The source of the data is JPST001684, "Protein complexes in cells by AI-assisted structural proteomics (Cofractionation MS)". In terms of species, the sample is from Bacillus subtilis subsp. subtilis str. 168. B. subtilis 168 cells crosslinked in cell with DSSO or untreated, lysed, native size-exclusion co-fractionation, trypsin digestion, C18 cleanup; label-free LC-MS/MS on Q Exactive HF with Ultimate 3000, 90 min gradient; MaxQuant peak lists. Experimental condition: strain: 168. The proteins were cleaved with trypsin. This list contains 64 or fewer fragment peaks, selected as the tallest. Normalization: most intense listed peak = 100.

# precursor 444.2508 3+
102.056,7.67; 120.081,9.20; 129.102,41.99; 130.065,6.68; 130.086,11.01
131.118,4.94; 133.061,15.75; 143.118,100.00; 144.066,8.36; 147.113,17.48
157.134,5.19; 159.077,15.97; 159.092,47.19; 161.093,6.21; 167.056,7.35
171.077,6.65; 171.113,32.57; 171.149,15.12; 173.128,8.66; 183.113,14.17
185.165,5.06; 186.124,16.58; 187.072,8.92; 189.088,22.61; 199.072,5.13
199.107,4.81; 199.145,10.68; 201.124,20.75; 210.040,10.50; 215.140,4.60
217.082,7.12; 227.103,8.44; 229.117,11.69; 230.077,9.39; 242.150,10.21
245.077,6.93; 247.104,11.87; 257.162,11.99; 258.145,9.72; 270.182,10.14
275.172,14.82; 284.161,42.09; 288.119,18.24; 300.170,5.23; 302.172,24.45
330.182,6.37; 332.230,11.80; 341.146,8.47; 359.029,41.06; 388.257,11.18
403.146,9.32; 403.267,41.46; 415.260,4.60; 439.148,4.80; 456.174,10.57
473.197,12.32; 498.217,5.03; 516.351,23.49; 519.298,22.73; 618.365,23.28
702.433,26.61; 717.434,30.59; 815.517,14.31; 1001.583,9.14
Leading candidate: LDTGEIWIAGKK, probability 99%
Backbone bonds with an ion: 8 of 11
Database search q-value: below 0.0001
Source protein: Ribose import ATP-binding protein RbsA (rbsA, P36947)
Residues: 303-314
Taxon: Bacillus subtilis
Observed mass: 1329.731 Da
Residues whose order the peaks leave open: L1-D2, G4-E5, G10-K11
Interpreted peaks: 147.113 is y_1 +K, 332.230 is y_3 +GK, 403.267 is y_4 +A, 516.351 is y_5 +I, 702.433 is y_6 +W, 815.517 is y_7 +I, 1001.583 is y_9 +GE, 229.117 is b_2 +LD, 129.102 is y_1-18, 130.086 is y_1-17, 498.217 is b_5-18, 201.124 is a_2, 302.172 is a_3, 242.150 is internal IAG, 257.162 is internal AGK, 288.119 is internal TGE, 403.146 is internal DTGE, 102.056 is Imm-E, 159.092 is Imm-W